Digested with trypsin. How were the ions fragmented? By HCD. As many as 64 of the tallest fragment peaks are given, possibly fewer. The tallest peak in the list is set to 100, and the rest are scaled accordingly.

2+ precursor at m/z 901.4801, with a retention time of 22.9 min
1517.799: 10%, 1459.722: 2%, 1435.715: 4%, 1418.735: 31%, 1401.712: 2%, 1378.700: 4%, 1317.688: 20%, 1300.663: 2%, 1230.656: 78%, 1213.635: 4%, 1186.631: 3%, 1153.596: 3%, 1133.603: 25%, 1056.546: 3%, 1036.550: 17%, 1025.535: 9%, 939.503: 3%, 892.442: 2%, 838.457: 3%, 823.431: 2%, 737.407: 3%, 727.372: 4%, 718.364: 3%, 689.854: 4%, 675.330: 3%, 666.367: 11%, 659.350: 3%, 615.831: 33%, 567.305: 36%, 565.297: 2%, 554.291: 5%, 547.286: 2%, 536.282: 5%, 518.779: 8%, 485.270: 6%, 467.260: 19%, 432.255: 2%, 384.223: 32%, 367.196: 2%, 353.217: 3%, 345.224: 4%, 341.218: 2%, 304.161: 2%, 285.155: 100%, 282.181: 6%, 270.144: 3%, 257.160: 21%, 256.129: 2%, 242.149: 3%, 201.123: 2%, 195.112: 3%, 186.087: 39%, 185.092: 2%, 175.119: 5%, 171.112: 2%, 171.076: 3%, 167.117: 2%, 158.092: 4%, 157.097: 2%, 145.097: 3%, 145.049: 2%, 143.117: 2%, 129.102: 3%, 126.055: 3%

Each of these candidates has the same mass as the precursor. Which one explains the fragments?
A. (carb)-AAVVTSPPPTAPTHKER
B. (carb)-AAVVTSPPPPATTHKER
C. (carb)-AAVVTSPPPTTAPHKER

C.

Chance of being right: 0.99
Peaks accounted for:
285.155	b(3)
1230.656	y(11)
186.087	b(2)
567.305	y(10)²⁺
615.831	y(11)²⁺
384.223	b(4)
1418.735	y(13)
1133.603	y(10)
257.160	a(3)
1317.688	y(12)
467.260	b(5)-H2O
1036.550	y(9)
666.367	y(5)
1517.799	y(14)
518.779	y(9)²⁺
485.270	b(5)
554.291	b(6)-H2O
175.119	y(1)
158.092	a(2)
1213.635	y(11)-NH3
195.112	internal PP
270.144	internal TAP
737.407	y(6)
838.457	y(7)
659.350	y(12)²⁺
939.503	y(8)
157.097	internal SP-CO
201.123	internal VT
185.092	internal SP
565.297	internal PPPTTA
171.112	internal AV
304.161	y(2)
432.255	y(3)
143.117	internal AV-CO
1401.712	y(13)-NH3
1300.663	y(12)-NH3
167.117	internal PP-CO